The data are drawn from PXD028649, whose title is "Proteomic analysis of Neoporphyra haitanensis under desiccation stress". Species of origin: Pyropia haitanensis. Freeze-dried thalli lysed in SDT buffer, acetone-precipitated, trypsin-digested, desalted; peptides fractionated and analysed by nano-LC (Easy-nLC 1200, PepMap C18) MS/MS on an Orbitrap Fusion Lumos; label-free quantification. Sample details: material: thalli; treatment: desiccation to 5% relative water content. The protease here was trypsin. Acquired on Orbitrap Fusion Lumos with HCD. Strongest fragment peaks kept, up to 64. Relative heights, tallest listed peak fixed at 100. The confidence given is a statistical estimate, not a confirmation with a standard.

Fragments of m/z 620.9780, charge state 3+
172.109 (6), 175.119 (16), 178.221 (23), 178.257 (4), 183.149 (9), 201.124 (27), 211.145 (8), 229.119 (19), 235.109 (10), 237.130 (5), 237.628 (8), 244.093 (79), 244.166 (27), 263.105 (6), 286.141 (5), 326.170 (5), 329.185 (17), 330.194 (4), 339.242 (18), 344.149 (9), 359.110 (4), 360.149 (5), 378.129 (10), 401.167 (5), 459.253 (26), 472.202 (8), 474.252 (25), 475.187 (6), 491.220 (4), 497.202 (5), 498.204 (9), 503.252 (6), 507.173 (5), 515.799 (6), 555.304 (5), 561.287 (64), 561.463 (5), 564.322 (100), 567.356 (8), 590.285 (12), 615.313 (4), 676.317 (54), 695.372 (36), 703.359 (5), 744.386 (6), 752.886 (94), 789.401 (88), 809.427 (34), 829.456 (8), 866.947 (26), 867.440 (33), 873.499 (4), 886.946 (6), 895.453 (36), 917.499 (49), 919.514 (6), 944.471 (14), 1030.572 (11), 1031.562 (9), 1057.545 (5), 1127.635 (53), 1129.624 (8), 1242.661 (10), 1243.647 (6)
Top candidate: AGDLDFDPLKLDSPAMR (almost certain)
Modifications: none
Calculated mass: 1859.9087 Da
Precursor mass error: +1.8 ppm
Matched intensity: 78%
Cleavages seen: 14 of 16
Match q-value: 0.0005
From protein: Uncharacterized protein (I4F81_008238, A0ACC3C6D4)
Location: 195-211
Marked peaks:
172.109 6 ?
175.119 16 y1+
178.221 23 ?
178.257 4 ?
183.149 9 ?
201.124 27 ?
211.145 8 internal PL
229.119 19 y4-NH3++
235.109 10 internal DF-CO
237.130 5 ?
237.628 8 y4++
244.093 79 b3+
244.166 27 ?
263.105 6 internal DF
286.141 5 internal GDL
326.170 5 ?
329.185 17 ?
330.194 4 ?
339.242 18 internal PLK
344.149 9 internal DLD
359.110 4 ?
360.149 5 ?
378.129 10 ?
401.167 5 ?
459.253 26 y8++
472.202 8 b5+
474.252 25 y4+
475.187 6 internal DFDP
491.220 4 internal DLDF
497.202 5 ?
498.204 9 ?
503.252 6 ?
507.173 5 ?
515.799 6 y9++
555.304 5 ?
561.287 64 y5+
561.463 5 ?
564.322 100 y10++
567.356 8 internal PLKLD
590.285 12 ?
615.313 4 p-NH3+++
676.317 54 y6+
695.372 36 y12++
703.359 5 ?
744.386 6 ?
752.886 94 y13++
789.401 88 y7+
809.427 34 y14++
829.456 8 ?
866.947 26 y15++
867.440 33 y15++ isotope
873.499 4 ?
886.946 6 y16-NH3++
895.453 36 y16++
917.499 49 y8+
919.514 6 ?
944.471 14 ?
1030.572 11 y9+
1031.562 9 ?
1057.545 5 ?
1127.635 53 y10+
1129.624 8 ?
1242.661 10 y11+
1243.647 6 ?